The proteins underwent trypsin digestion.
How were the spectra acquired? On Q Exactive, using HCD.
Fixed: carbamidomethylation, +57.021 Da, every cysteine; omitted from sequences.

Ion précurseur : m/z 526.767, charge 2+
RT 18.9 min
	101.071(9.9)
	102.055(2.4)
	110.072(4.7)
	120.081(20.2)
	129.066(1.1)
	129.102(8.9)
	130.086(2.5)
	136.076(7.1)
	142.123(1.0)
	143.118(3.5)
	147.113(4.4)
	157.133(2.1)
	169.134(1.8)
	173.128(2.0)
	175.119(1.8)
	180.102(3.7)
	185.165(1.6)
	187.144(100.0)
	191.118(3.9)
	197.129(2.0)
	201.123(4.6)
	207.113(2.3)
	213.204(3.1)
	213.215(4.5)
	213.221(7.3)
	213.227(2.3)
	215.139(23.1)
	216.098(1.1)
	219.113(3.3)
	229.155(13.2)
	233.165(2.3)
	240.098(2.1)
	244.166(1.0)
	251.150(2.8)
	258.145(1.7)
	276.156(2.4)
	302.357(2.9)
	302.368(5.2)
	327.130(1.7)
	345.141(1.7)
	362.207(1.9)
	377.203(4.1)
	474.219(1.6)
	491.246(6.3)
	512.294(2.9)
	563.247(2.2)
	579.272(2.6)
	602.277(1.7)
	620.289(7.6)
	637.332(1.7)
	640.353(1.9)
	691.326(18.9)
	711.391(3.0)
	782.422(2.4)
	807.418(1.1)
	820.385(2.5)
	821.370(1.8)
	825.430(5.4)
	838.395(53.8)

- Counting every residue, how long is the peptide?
  The peptide is 9 residues long.

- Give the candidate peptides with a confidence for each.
  TLFAENTEK (confident, 99%)

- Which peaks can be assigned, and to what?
  * 102.055 = Imm-E
* 120.081 = Imm-F
* 129.102 = y1-H2O
* 130.086 = y1-NH3
* 147.113 = y1
* 187.144 = a2
* 191.118 = FA-CO internal
* 197.129 = b2-H2O
* 215.139 = b2
* 216.098 = NT internal
* 219.113 = FA internal
* 258.145 = y2-H2O
* 276.156 = y2
* 327.130 = ENT-H2O internal
* 345.141 = ENT internal
* 362.207 = b3
* 377.203 = y3
* 474.219 = y4-NH3
* 491.246 = y4
* 602.277 = y5-H2O
* 620.289 = y5
* 691.326 = y6
* 820.385 = y7-H2O
* 821.370 = y7-NH3
* 838.395 = y7

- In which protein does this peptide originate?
  Protease SohB (C3928_04975, A0A2S6F2E4), residues 209 to 217; it is shared, with other genes numbering 1.